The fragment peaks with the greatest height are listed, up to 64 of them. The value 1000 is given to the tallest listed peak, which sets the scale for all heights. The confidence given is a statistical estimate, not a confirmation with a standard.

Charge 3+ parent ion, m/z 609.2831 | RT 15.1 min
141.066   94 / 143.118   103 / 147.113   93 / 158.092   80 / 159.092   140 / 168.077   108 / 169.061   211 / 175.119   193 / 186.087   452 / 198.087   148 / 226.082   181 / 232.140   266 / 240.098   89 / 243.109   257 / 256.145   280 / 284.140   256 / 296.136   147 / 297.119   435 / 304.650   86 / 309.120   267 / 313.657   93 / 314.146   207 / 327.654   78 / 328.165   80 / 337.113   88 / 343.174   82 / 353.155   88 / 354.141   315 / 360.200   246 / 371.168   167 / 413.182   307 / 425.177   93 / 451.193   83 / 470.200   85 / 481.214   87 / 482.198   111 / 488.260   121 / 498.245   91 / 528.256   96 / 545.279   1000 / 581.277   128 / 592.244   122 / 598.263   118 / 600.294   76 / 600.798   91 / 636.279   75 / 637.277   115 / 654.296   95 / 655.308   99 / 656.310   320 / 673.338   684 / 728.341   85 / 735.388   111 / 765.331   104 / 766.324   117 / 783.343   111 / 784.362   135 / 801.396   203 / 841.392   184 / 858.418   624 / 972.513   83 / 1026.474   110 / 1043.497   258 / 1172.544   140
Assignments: y(1) +R = 175.119, y(2) +G = 232.140, y(3) +Q = 360.200, y(4) +Q = 488.260, y(5) +G = 545.279, y(6) +Q = 673.338, y(7) +Q = 801.396, y(8) +G = 858.418, y(10) +GQ = 1043.497, y(11) +E = 1172.544, y(13)²⁺ +PW = 728.341, b(1) +[Carbamidomethyl]-Q = 186.087, b(2) +G = 243.109, b(3) +Q = 371.168, b(5) +PW = 654.296, b(6) +E = 783.343, y(5)-NH3 = 528.256, y(6)-NH3 = 656.310, y(8)-NH3 = 841.392, y(10)-NH3 = 1026.474, b(2)-NH3 = 226.082, b(3)-H2O = 353.155, b(3)-NH3 = 354.141, b(4)-NH3 = 451.193, b(5)-NH3 = 637.277, b(6)-H2O = 765.331, a(1) = 158.092, a(3) = 343.174, int PW-CO = 256.145, int PW = 284.140, int QGQ = 314.146, int PWE = 413.182, int PWEG = 470.200, int PWEGQ = 598.263, imm. W = 159.092
Plausible peptides:
* [Carbamidomethyl]-QGQPWEGQGQQGQQGR 0.50

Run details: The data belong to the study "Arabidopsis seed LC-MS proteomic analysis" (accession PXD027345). The sample was sourced from Arabidopsis thaliana. Conditions of this sample: strain: Columbia-0; material: germinating seeds; genotype: wild type; extract: total protein, chloroform/methanol precipitation, tryptic digest. Proteins were digested with trypsin. Peptides were fragmented with HCD and the spectra were recorded on Q Exactive HF.